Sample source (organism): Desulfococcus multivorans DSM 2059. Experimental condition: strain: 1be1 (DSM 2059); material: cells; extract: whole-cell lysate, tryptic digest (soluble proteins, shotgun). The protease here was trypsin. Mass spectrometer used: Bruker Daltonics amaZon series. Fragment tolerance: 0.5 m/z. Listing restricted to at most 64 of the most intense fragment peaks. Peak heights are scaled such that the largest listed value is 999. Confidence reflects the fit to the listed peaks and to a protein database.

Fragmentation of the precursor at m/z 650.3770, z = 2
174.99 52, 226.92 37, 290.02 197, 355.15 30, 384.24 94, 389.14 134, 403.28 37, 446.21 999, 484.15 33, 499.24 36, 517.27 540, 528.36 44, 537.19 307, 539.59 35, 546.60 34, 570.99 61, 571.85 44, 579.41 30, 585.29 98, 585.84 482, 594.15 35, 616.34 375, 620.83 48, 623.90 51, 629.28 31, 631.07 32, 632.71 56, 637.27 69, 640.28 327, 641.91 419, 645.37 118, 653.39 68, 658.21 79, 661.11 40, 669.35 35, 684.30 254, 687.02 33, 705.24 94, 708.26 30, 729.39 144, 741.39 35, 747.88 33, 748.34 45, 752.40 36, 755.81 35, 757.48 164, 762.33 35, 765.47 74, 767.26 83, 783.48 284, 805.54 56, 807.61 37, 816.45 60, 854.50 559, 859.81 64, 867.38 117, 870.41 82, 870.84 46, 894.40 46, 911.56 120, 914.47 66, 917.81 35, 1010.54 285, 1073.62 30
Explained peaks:
174.99 → y1+
290.02 → y2+
355.15 → b3+
389.14 → y3+
446.21 → y4+
484.15 → b4+
499.24 → y5-H2O+
517.27 → y5+
537.19 → y10++
616.34 → y6+
684.30 → b6+
729.39 → y7+
765.47 → b7-H2O+
783.48 → b7+
816.45 → y8+
854.50 → b8+
894.40 → b9-NH3+
911.56 → b9+
1010.54 → b10+
1073.62 → y10+
Best candidate: ILQESLVAGVDR (firm)
Molecular formula: C56H98N16O19
Calculated mass: 1298.7194 Da
Precursor mass error: +15.4 ppm
Matched intensity: 56%
Bond coverage: 10 of 11
Protein match: Arginine biosynthesis bifunctional protein ArgJ (argJ, S7V301)
Position in protein: 197-208
Order not shown by the fragments: none